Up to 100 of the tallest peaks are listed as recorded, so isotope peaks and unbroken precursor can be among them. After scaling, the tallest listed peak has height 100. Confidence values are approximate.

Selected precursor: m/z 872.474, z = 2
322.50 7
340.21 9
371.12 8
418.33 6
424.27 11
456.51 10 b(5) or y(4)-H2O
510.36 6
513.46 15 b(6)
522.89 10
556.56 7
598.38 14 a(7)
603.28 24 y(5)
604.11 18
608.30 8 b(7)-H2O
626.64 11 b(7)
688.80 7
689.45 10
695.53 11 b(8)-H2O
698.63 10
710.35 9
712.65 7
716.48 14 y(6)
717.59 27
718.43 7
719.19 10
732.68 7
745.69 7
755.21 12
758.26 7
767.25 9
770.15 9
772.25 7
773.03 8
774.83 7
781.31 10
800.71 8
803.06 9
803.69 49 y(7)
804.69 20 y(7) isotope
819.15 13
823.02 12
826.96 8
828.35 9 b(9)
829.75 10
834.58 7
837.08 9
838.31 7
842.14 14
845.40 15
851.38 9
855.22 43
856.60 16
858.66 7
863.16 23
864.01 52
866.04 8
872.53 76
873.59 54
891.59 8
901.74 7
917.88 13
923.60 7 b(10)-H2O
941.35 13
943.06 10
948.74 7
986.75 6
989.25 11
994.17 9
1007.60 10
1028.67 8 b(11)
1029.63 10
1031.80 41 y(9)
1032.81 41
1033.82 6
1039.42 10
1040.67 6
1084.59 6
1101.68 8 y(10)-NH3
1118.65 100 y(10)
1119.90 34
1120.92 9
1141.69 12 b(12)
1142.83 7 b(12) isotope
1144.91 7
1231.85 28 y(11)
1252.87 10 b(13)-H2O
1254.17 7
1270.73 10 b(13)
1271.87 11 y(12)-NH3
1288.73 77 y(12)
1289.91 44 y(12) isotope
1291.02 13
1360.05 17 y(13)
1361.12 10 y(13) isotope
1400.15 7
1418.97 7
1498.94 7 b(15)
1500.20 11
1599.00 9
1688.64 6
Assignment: LAAEAGLSDLSLEEVVK
Certainty: very high
Calculated mass: 1742.9302 Da
Matched intensity: 38%
Neutral mass: 1742.933 Da
Residues the ladder does not order: L1-E4, E14-V15, V16-K17

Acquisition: Peptides were produced with trypsin as the protease. Run on LTQ Orbitrap Elite. Fragment tolerance: 0.5 m/z.